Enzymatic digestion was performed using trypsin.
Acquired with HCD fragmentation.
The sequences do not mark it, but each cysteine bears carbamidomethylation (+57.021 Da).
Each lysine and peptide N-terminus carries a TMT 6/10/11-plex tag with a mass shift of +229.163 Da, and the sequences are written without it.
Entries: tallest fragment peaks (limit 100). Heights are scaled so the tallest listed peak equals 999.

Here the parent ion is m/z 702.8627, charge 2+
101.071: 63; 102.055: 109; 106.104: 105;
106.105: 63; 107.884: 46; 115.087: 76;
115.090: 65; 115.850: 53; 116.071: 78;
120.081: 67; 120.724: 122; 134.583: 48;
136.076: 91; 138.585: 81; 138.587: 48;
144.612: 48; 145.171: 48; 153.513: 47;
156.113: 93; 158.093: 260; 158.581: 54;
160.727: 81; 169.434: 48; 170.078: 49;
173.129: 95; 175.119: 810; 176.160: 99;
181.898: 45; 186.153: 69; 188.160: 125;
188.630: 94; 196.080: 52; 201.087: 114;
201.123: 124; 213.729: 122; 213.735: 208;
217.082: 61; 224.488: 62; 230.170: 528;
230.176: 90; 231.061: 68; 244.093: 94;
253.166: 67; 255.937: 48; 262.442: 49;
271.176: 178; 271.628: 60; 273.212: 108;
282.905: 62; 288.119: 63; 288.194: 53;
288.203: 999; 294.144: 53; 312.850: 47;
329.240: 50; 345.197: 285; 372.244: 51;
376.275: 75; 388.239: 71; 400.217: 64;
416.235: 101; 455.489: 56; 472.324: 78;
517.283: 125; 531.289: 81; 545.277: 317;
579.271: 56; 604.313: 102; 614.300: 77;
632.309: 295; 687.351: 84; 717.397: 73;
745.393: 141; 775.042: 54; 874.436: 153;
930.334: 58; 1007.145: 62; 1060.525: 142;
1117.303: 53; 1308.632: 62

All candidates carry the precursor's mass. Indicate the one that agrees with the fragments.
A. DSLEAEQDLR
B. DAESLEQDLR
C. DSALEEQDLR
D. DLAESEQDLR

Which one? B, DAESLEQDLR. Tally of matched b and y ions: 7 for A, 10 for B, 7 for C and 7 for D.

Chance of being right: 0.99
Marked peaks:
  101.07 immonium Q
  102.06 immonium E
  158.09 y1-NH3
  173.13 internal SL-CO
  175.12 y1
  201.09 internal AE
  201.12 internal SL
  217.08 internal ES
  230.17 tag ion
  244.09 internal QD
  271.18 y2-NH3
  288.12 internal AES
  288.20 y2
  345.20 b1
  388.24 a2
  416.24 b2
  517.28 a3
  531.29 y4
  545.28 b3
  604.31 a4
  614.30 b4-H2O
  632.31 b4
  717.40 a5
  745.39 b5
  874.44 b6
  1060.53 y9